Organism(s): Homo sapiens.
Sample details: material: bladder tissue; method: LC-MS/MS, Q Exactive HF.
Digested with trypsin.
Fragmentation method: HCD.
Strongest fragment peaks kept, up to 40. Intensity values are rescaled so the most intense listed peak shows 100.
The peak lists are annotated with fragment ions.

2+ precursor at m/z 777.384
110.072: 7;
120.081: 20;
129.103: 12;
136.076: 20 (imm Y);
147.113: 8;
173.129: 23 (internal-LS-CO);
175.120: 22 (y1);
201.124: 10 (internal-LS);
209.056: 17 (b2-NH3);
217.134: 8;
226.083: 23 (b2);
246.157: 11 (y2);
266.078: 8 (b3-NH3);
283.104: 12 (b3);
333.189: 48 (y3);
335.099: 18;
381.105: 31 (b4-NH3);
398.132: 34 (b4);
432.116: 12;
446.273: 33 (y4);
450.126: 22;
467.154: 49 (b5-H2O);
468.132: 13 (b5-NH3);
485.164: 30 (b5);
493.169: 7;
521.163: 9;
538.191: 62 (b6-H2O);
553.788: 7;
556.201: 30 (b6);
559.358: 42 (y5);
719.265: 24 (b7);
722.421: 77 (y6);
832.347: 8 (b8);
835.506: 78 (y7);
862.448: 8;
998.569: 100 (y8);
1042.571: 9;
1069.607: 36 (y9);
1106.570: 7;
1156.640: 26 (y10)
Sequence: [-17.0265]-QNGDSAYLYLLSAR
Match probability: 99%
PTMs: cyclisation to pyroglutamate on the N-terminus
Monoisotopic mass: 1552.7522 Da
Share of listed intensity explained: 85%
Protein match: RanBP-type and C3HC4-type zinc finger-containing protein 1 (RBCK1, Q9BYM8)
Location: 121-134
Precursor neutral mass: 1552.753 Da
Residues the ladder does not order: Q1-N2